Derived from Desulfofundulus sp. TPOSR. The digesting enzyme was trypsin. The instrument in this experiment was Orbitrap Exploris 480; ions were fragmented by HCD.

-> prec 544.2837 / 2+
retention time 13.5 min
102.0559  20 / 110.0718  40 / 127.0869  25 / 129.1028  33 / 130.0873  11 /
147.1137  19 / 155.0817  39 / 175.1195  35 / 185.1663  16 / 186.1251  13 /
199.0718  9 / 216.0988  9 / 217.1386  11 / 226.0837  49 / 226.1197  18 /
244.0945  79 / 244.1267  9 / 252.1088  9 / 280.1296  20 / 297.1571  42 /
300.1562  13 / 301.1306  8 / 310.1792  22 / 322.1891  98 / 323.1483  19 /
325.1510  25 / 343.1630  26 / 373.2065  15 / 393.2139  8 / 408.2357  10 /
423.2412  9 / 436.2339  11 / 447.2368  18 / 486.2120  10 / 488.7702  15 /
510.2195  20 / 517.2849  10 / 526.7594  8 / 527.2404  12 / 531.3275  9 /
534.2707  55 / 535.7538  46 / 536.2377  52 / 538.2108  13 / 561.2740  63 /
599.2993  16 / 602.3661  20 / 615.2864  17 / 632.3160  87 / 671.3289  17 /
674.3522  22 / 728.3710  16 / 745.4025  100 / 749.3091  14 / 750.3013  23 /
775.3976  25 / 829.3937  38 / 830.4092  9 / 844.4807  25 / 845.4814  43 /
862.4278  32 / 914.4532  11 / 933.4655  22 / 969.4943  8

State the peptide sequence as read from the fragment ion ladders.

The precursor has m/z 544.2837 and charge 2+, which gives a neutral mass of 1086.553 Da.

The y series goes from the C-terminus, and its starting value is water plus a proton (19.018):
y1 147.1137: +128.0959 = K
y2 310.1792: +163.0655 = Y
y3 447.2368: +137.0576 = H
y4 561.2740: +114.0372 = N
y5 632.3160: +71.0420 = A
y6 745.4025: +113.0865 = L/I
y7 844.4807: +99.0782 = V
Whole peptide (MH+) minus the last y ion: 243.08 = a gap, perhaps D + Q, or E + N

b series (read from the N-terminus; start 1.007, a proton):
b2 244.0945: +243.0872 = a gap, perhaps D + Q, or E + N, or G + W
b3 343.1630: +99.0685 = V

Sequence with mass gaps: (243.0872 Da)VLANHYK. Each L may be isoleucine.

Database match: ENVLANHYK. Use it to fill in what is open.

EN weighs 243.086, for the gap of 243.0872.
The peptide's calculated mass is 1086.546 Da.

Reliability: firm
Marked peaks:
147.1137	y1
310.1792	y2
447.2368	y3
561.2740	y4
632.3160	y5
745.4025	y6
373.2065	y6²⁺
844.4807	y7
244.0945	b2
343.1630	b3
129.1028	y1-H2O
130.0873	y1-NH3
615.2864	y5-NH3
728.3710	y6-NH3
226.0837	b2-H2O
325.1510	b3-H2O
102.0559	a1
216.0988	a2
323.1483	int ANH
436.2339	int LANH
486.2120	int ANHY
110.0718	imm. H